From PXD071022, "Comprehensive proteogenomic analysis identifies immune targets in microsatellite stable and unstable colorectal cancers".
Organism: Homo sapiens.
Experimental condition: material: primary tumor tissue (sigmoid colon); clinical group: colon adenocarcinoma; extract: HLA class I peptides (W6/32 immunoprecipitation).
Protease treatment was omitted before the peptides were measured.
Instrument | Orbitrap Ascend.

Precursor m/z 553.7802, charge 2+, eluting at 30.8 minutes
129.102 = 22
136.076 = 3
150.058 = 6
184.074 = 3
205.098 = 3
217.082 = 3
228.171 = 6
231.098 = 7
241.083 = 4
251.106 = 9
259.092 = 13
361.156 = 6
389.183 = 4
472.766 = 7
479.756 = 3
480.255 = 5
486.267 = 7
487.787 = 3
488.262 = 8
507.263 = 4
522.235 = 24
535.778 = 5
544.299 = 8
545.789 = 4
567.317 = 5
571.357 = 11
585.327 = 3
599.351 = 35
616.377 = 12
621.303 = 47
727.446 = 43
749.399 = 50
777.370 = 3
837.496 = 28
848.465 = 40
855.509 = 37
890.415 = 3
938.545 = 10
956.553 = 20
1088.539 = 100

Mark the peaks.
150.06 → y1
231.10 → a2
241.08 → b2-H2O
259.09 → b2
480.26 → y8-H2O²⁺
522.24 → y4
567.32 → b5-H2O
585.33 → b5
621.30 → y5
749.40 → y6
848.47 → y7

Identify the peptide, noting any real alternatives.
1) EEVKVSREM 99%
Probably mixed in: RETVIKQTM (2+), giving y2 251.11, b4 486.27, y4 507.26, b5 599.35, b6 727.45, b7 855.51, b8 956.55